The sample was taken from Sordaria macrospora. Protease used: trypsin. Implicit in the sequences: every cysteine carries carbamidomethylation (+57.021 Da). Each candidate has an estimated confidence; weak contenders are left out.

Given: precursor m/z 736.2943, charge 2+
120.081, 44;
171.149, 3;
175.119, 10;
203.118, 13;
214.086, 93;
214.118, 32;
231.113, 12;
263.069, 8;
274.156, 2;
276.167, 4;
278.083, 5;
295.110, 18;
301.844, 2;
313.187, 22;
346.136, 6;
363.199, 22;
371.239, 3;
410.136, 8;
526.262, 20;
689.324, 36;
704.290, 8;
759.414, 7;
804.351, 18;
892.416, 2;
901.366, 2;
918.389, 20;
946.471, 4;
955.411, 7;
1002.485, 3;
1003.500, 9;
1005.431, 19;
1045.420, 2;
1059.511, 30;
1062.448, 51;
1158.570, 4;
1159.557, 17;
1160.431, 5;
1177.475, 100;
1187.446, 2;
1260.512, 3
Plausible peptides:
* FM[+15.9949]DGSNDYYSTR	confident, 99%
Modifications: oxidation on M2
Formula: C62H86N16O24S
Monoisotopic mass: 1470.5722 Da
Mass error: +1.3 ppm
Matched intensity: 60%
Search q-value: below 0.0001
Species: Sordaria macrospora
Measured neutral mass: 1470.574 Da
Assignments:
120.08: imm. F
175.12: y1+
231.11: b2-CH4SO+
263.07: internal-M[+15.9949]D
276.17: y2+
295.11: b2+
363.20: y3+
410.14: b3+
526.26: y4+
689.32: y5+
704.29: parent-CH4SO++
804.35: y6+
901.37: y7-NH3+
918.39: y7+
1005.43: y8+
1045.42: y9-NH3+
1062.45: y9+
1177.48: y10+
1260.51: y11-CH4SO+